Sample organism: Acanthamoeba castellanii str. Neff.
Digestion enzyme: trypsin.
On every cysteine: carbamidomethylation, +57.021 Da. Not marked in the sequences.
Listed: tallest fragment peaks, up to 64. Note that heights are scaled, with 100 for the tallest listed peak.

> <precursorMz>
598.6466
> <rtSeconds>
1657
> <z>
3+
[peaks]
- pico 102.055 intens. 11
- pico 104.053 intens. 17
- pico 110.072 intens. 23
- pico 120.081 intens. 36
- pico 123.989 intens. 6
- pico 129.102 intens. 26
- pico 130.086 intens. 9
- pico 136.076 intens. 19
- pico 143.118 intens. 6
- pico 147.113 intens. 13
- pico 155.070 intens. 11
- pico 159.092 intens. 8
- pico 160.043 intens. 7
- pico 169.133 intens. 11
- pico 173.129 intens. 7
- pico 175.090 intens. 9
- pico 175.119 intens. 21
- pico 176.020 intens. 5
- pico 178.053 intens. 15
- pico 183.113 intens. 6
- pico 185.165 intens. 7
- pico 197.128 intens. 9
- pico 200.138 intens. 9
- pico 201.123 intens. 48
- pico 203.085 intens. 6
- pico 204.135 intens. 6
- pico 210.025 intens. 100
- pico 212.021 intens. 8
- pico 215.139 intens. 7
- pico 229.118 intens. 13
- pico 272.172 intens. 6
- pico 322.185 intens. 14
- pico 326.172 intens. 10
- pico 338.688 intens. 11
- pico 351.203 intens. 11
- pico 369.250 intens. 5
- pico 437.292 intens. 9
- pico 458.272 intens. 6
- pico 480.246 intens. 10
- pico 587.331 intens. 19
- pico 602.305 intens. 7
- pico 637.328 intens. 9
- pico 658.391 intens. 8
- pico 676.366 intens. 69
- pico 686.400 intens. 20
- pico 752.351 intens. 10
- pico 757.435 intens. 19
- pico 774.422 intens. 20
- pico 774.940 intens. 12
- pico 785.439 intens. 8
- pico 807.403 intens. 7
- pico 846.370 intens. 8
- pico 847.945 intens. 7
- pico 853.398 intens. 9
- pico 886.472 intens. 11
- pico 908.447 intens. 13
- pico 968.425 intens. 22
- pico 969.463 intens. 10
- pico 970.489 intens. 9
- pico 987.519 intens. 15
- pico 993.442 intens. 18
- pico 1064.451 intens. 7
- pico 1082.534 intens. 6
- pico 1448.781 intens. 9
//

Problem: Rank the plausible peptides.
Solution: LRGPYVAETMPVEFGK (confidence 99%)

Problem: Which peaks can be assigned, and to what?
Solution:
* 676.366 = y6
* 120.081 = Imm-F
* 129.102 = y1-H2O
* 686.400 = b6
* 757.435 = b7
* 136.076 = Imm-Y
* 587.331 = b5
* 104.053 = Imm-M
* 987.519 = b9
* 908.447 = y8
* 147.113 = y1
* 351.203 = y3
* 102.055 = Imm-E
* 886.472 = b8
* 338.688 = y6++
* 326.172 = internal PVE
* 480.246 = y4
* 130.086 = y1-NH3
* 970.489 = b9-NH3
* 807.403 = y7
* 204.135 = y2